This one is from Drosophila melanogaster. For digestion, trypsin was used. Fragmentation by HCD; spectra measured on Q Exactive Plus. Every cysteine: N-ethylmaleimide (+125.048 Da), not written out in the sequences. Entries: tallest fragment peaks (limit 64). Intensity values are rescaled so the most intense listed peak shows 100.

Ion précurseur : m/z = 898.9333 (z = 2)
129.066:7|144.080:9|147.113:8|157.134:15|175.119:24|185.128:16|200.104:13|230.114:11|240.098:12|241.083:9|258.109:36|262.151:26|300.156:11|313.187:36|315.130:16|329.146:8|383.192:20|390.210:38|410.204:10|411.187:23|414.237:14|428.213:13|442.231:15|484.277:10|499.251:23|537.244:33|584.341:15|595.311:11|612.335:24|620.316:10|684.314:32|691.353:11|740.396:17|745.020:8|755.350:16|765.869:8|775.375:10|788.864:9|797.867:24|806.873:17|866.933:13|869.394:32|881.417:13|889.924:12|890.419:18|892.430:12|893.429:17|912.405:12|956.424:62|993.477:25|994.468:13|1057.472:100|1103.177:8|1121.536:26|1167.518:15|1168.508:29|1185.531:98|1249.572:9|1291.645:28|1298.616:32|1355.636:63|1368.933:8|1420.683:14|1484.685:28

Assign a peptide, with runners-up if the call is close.
LAQEGLQTSNAFM(ox)GASR [0.99]

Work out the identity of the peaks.
* 1057.472 = y(10)
* 1185.531 = y(11)
* 1355.636 = y(13)
* 956.424 = y(9)
* 390.210 = y(4)
* 313.187 = b(3)
* 258.109 = int(QE)
* 537.244 = y(5)
* 684.314 = y(6)
* 1298.616 = y(12)
* 869.394 = y(8)
* 1168.508 = y(11)-NH3
* 1484.685 = y(14)
* 1291.645 = y(13)-CH4SO
* 1121.536 = y(11)-CH4SO
* 262.151 = y(2)
* 993.477 = y(10)-CH4SO
* 175.119 = y(1)
* 797.867 = y(15)-H2O++
* 612.335 = b(6)
* 499.251 = b(5)
* 890.419 = precursor-NH3++
* 740.396 = b(7)
* 806.873 = y(15)++
* 755.350 = y(7)
* 185.128 = b(2)
* 315.130 = int(QEG)
* 1167.518 = y(11)-H2O
* 442.231 = b(4)
* 157.134 = a(2)
* 584.341 = a(6)
* 414.237 = a(4)
* 1420.683 = y(14)-CH4SO
* 200.104 = int(AQ)
* 866.933 = precursor-CH4SO++
* 428.213 = int(QEGL)
* 892.430 = y(9)-CH4SO
* 889.924 = precursor-H2O++
* 240.098 = int(QE-H2O)
* 595.311 = b(6)-NH3
* 230.114 = int(QT)
* 691.353 = y(7)-CH4SO
* 300.156 = int(EGL)
* 620.316 = y(6)-CH4SO
* 329.146 = int(AQE)
* 129.066 = int(GA)

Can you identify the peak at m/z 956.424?
What appears at m/z 956.424 is y(9), namely the last 9 residues (SNAFMGASR), charge 1+.